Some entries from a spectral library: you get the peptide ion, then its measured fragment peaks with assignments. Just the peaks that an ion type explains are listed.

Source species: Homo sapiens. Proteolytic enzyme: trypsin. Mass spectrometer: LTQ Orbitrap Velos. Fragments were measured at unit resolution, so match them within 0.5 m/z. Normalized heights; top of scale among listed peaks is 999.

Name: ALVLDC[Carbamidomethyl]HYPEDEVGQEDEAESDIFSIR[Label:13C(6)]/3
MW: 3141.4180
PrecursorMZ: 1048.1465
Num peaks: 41
381.1 171 y3
528.2 241 y4
641.3 270 y5
721.9 220 b12++
756.3 232 y6
771.4 101 b13++
772.6 112 y13++
801.4 160 y14++
843.3 719 y7
844.4 181 y7 13C
850.9 151 y15++
863.7 145 b15++
919.4 142 b16-H2O++
928.4 386 b16++
954.4 101 y8-H2O or b8-H2O
972.4 676 y8
973.4 225 y8 13C
986.0 279 b17++
1085.9 457 y19++ or b19++
1150.5 788 b20++
1172.4 251 y10
1193.9 249 b21++
1198.4 200 b10
1251.3 253 b22++
1287.4 342 y11
1288.4 159 y11 13C
1307.9 999 b23++
1313.4 143 b11
1316.0 178 y22++
1372.6 131 b24-H2O++
1373.6 286 y23++
1381.5 727 b24++
1416.5 307 y12
1425.0 244 b25++
1430.1 183 y24++
1442.4 165 b12
1472.6 429 b26-H2O++
1481.6 756 b26++
1541.4 443 b13
1542.5 232 b13 13C
1598.5 125 b14
Confidence: 99%

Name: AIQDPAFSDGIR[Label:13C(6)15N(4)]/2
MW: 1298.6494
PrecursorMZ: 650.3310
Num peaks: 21
313.2 116 b3
355.2 55 y3
428.2 276 b4
429.2 43 b4 13C
470.3 59 y4
549.3 491 y10-H2O++
557.4 334 y5
558.3 876 y10++
614.7 158 y11++
641.4 398 precursor-H2O++
704.4 125 y6
743.4 151 b7
775.4 76 y7
830.2 75 b8
854.5 106 y8-H2O
872.4 999 y8
873.4 206 y8 13C
945.4 48 b9
987.4 574 y9
988.4 109 y9 13C
1115.5 252 y10 or b11
Confidence: 99%

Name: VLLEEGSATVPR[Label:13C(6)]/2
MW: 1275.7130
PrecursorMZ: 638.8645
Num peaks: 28
213.1 155 b2
261.1 73 y2-NH3
278.1 790 y2
326.2 164 b3
377.2 401 y3
427.2 94 a4
437.2 115 b4-H2O
455.3 225 b4
460.3 204 y4-H2O
478.3 437 y4
532.8 849 y10++
549.3 337 y5
584.3 399 b5
629.9 927 precursor-H2O++
693.4 999 y7
694.3 125 y7 13C
728.4 134 b7
799.4 282 b8
822.4 721 y8
823.4 155 y8 13C
900.3 303 b9
951.4 655 y9
981.4 793 b10-H2O
982.4 239 b10-H2O 13C
999.4 446 b10
1000.5 114 b10 13C
1064.5 512 y10
1065.5 87 y10 13C
Confidence: 99%